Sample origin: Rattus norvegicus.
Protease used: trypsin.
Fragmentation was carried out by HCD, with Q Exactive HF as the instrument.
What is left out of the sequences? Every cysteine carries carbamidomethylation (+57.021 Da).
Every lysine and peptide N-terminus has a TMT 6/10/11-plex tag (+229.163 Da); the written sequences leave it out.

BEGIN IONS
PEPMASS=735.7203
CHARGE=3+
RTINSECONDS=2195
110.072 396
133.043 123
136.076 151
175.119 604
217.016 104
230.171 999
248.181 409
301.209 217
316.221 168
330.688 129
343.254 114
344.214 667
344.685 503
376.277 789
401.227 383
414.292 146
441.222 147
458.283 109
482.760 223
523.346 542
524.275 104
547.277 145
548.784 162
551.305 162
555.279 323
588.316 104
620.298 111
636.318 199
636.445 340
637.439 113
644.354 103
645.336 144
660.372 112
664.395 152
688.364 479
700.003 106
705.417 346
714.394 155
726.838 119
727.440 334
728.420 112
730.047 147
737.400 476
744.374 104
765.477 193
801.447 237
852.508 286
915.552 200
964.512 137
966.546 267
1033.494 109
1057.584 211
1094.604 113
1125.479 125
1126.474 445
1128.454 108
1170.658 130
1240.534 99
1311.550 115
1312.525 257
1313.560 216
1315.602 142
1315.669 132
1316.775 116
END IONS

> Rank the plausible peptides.
- TYGHLYM[Oxidation]QNSELFK: 0.99

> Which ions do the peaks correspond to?
H immonium (110.072), Y immonium (136.076), tag ion (230.171), b4++ (344.685), y1+ (376.277), b5++ (401.227), b6++ (482.760), y2+ (523.346), b7-H2O++ (547.277), b3+ (551.305), a4+ (660.372), b4+ (688.364), precursor-NH3+++ (730.047), y4+ (765.477), b5+ (801.447), y5+ (852.508), b6+ (964.512), y6+ (966.546), y7+ (1094.604)

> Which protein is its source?
Glypican 4 (Gpc4, Q642B0), residues 127 to 140.

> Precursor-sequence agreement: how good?
Referenced to the computed m/z of 735.7187, the error is +2.2 ppm.